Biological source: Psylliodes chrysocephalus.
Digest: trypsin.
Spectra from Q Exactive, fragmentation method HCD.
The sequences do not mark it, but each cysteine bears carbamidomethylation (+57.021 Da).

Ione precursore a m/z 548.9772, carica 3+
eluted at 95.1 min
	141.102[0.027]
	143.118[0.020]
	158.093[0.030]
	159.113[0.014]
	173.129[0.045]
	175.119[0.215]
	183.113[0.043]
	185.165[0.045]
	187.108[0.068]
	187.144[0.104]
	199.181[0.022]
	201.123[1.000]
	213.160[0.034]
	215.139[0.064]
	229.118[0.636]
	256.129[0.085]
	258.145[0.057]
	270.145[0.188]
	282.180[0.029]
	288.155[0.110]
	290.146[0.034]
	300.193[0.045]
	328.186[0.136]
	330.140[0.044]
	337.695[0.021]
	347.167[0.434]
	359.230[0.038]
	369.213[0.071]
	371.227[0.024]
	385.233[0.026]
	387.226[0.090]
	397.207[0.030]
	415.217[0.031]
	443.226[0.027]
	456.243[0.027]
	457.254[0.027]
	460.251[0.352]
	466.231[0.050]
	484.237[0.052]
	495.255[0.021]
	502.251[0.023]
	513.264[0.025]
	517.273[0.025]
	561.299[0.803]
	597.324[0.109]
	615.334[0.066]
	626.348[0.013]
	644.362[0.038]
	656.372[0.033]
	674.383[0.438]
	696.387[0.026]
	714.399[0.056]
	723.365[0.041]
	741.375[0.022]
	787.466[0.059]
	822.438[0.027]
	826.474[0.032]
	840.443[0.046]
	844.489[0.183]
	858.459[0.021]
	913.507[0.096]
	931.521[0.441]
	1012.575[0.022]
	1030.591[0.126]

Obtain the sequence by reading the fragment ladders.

The 3+ precursor at m/z 548.9772 corresponds to a neutral mass of 1643.910 Da.

The y-ion series, read from the C-terminus, with a start of 19.018 (water plus a proton):
y1 175.119: +156.101 = R
y2 290.146: +115.027 = D
y3 347.167: +57.021 = G
y4 460.251: +113.084 = L/I
y5 561.299: +101.048 = T
y6 674.383: +113.084 = L/I
y7 787.466: +113.083 = L/I
y8 844.489: +57.023 = G
y9 931.521: +87.032 = S
y10 1030.591: +99.070 = V
Remainder from the last y ion to MH+: 614.33 = an open gap

b ions: N-terminus first, starting mass one proton (1.007):
b2 229.118: +228.111 = tentatively D + L/I, or E + V, or M + P, order unknown
b3 328.186: +99.068 = V
b4 415.217: +87.031 = S
b5 502.251: +87.034 = S
b6 615.334: +113.083 = L/I
b7 714.399: +99.065 = V
b9 858.459: +144.060 = tentatively G + S, order unknown

Reading, N- to C-terminus: (228.111 Da)VSSLVSGLLTLGDR (unresolved stretches are given as masses). L is written for L/I.

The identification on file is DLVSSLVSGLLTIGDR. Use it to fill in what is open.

228.111 = DL (calculated 228.111)
Peptide mass: 1643.909 Da (calculated).

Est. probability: 99%
Peak assignments: 201.123 [a2], 561.299 [y5], 229.118 [b2], 931.521 [y9], 674.383 [y6], 347.167 [y3], 460.251 [y4], 175.119 [y1], 270.145 [internal SSL-H2O], 844.489 [y8], 328.186 [b3], 1030.591 [y10], 288.155 [internal SSL], 597.324 [b6-H2O], 187.144 [internal LT-CO], 913.507 [y9-H2O], 387.226 [a4], 187.108 [internal VS], 615.334 [b6], 215.139 [internal LT], 787.466 [y7], 258.145 [internal SGL], 714.399 [b7], 484.237 [b5-H2O], 840.443 [b9-H2O], 185.165 [internal LV-CO], 300.193 [a3], 330.140 [y3-NH3], 290.146 [y2], 213.160 [internal LV], 656.372 [y6-H2O], 826.474 [y8-H2O], 415.217 [b4], 397.207 [b4-H2O], 158.093 [y1-NH3], 443.226 [y4-NH3], 457.254 [y9-H2O(2+)], 385.233 [y7-H2O(2+)], 696.387 [b7-H2O], 371.227 [internal SGLL], 502.251 [b5], 1012.575 [y10-H2O], 858.459 [b9], 337.695 [y6(2+)], 159.113 [internal VS-CO]